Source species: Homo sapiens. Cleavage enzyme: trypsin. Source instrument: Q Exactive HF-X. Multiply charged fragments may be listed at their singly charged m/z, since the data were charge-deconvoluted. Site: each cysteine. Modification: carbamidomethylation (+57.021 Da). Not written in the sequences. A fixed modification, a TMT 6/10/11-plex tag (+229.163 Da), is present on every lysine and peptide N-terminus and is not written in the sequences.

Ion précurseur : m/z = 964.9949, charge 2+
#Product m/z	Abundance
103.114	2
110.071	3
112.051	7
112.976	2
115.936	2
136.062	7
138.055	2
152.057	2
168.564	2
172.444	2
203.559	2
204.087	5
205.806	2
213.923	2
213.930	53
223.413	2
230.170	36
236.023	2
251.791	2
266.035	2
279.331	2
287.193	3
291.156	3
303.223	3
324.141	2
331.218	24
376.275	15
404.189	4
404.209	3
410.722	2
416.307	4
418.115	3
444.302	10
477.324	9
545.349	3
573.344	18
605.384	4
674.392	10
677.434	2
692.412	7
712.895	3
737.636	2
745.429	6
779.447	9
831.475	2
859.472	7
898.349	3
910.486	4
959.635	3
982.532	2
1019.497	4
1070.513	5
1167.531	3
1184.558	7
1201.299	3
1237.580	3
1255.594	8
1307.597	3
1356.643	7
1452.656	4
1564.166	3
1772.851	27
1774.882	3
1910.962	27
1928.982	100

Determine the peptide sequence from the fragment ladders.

Precursor neutral mass is 1927.975 Da (m/z 964.9949, charge state 2+).

Reading the y ions from the C-terminus, with water plus a proton (19.018) as the start:
y1 376.275: +357.257 = K(+229.16)
y2 477.324: +101.049 = T
y3 605.384: +128.060 = Q
y4 692.412: +87.028 = S
y5 779.447: +87.035 = S
y6 910.486: +131.039 = M
y7 1070.513: +160.027 = C(+57.02)
y8 1184.558: +114.045 = N
y9 1255.594: +71.036 = A
y10 1356.643: +101.049 = T
MH+ - last y ion: 572.34 = residues left unassigned

The b-ion series, read from the N-terminus, with a start of 1.007 (one proton):
b1 331.218: +330.211 = T with the terminal +229.16
b2 444.302: +113.084 = L/I
b3 573.344: +129.042 = E
b4 674.392: +101.048 = T
b5 745.429: +71.037 = A
b6 859.472: +114.043 = N
b7 1019.497: +160.025 = C(+57.02)
b9 1237.580: +218.083 = a gap consistent with A + M(+15.99), or M + S
b11 1452.656: +215.076 = a gap consistent with N + T, or Q + S
Delta mass, final b ion to full peptide (MH+ minus water): 458.32 = a gap consistent with K(+229.16) + T

The matching sequence is TLETANCMSSQTK, which has a calculated mass of 1927.975 Da. The mass differences alone cannot distinguish L from I.

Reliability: confident
Peak annotations: cleaved tag (230.170); a1 (303.223); b1 (331.218); y1 (376.275); a2 (416.307); b2 (444.302); y2 (477.324); a3 (545.349); b3 (573.344); y3 (605.384); b4 (674.392); y4 (692.412); b5 (745.429); y5 (779.447); a6 (831.475); b6 (859.472); y6 (910.486); b7 (1019.497); y7 (1070.513); y8-17 (1167.531); y8 (1184.558); b9 (1237.580); y9 (1255.594); y10 (1356.643); b11 (1452.656); parent (1928.982)